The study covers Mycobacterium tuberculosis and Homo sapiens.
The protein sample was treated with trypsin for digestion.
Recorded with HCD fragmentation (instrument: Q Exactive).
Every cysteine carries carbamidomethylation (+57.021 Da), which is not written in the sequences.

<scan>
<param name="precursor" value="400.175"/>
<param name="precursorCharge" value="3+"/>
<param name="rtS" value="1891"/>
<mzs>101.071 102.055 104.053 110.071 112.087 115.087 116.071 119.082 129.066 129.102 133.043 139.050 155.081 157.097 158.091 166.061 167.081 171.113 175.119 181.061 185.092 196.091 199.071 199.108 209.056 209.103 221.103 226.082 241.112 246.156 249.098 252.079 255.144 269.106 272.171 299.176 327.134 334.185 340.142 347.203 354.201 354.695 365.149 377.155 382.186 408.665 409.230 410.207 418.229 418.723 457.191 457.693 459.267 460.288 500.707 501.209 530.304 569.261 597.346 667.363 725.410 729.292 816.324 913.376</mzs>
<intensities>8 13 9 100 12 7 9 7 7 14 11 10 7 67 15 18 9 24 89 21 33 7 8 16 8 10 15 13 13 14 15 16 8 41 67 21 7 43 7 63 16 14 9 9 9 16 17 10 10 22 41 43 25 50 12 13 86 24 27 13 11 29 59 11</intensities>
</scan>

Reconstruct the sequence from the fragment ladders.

Converting the precursor at m/z 400.175 (3+) to neutral mass gives 1197.503 Da.

y series from the C-terminal end, starting value H2O + H+ (19.018):
y1 175.119: +156.101 = R
y2 272.171: +97.052 = P
y3 409.230: +137.059 = H
y4 569.261: +160.031 = C(+57.02)
y5 729.292: +160.031 = C(+57.02)
y6 816.324: +87.032 = S
y7 913.376: +97.052 = P
Taking the last y ion from MH+ leaves 285.13 = a mass that would fit E + R, or V + W

From these steps alone: [gap 285.13]PSCCHPR.

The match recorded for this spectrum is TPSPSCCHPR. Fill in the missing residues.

The gap of 285.13 is TPS, calculated 285.132.
Total: 1197.502 Da calculated, 1197.503 Da from the precursor.

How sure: near certain
Ions assigned: [(175.119, "y1"), (272.171, "y2"), (409.230, "y3"), (569.261, "y4"), (729.292, "y5"), (365.149, "y5++"), (816.324, "y6"), (408.665, "y6++"), (913.376, "y7"), (457.191, "y7++"), (500.707, "y8++"), (199.108, "b2"), (158.091, "y1-NH3"), (255.144, "y2-NH3"), (171.113, "a2"), (110.071, "immonium H"), (112.087, "immonium R-NH3"), (133.043, "immonium C(cam)"), (457.693, "y7++ iso1"), (501.209, "y8++ iso1")]